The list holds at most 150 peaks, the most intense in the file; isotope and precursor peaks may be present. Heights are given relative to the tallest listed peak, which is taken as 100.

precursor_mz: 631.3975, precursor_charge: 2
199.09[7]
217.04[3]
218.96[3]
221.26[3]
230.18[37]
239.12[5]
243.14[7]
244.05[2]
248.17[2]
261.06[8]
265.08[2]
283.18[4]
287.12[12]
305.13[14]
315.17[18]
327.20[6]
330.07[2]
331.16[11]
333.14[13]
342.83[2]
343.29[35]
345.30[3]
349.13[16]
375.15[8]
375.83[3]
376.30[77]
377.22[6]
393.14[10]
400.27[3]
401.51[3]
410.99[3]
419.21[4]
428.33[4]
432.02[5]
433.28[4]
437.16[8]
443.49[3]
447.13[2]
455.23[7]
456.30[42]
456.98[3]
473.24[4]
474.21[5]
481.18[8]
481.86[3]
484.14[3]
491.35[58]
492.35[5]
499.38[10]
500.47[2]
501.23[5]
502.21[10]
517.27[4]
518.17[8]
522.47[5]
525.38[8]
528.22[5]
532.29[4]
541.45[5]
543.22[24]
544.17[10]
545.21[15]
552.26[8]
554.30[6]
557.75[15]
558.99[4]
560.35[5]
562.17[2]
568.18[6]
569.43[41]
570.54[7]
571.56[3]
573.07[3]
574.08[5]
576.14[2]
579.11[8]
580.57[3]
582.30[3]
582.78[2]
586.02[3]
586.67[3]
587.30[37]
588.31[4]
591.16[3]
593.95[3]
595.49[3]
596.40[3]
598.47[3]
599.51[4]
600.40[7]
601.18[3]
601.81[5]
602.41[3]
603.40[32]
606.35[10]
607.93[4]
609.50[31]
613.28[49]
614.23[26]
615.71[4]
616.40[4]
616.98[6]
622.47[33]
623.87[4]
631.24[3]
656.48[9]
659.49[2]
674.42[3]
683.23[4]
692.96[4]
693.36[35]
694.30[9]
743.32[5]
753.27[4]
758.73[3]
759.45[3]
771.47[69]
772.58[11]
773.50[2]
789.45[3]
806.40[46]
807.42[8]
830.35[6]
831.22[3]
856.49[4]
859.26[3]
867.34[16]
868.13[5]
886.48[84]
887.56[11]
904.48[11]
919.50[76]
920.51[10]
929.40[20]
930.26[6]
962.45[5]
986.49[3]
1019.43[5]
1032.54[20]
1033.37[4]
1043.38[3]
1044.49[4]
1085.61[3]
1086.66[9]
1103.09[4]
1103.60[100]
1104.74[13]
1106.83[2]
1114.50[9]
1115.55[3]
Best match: (tmt)-IILSDDK(tmt)
Probability correct: 0.99
Lower-ranked matches: none found
Monoisotopic mass: 1260.7695 Da | Mass error: +8.7 ppm | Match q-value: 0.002 | Taxon: Escherichia coli
Fragment ions:
  886.48 b(6)
  376.30 y(1)
  919.50 y(6)
  771.47 b(5)
  491.35 y(2)
  806.40 y(5)
  456.30 b(2)
  569.43 b(3)
  693.36 y(4)
  343.29 b(1)
  622.47 p-H2O^2
  315.17 a(1)
  772.58 b(5)+i
  887.56 b(6)+i
  920.51 y(6)+i
  606.35 y(3)
  694.30 y(4)+i
  656.48 b(4)
  807.42 y(5)+i
  570.54 b(3)+i
  377.22 y(1)+i
  492.35 y(2)+i
  541.45 a(3)
  428.33 a(2)
  789.45 y(5)-NH3

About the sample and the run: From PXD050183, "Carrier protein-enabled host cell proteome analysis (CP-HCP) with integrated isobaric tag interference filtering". Source species: Escherichia coli. The sample: strain: DH5-alpha; material: cell lysate digest; medium: LB broth. The protease here was trypsin. Fragmentation: CID; instrument: Orbitrap Fusion. Expect fragment mass errors of up to 0.5 m/z.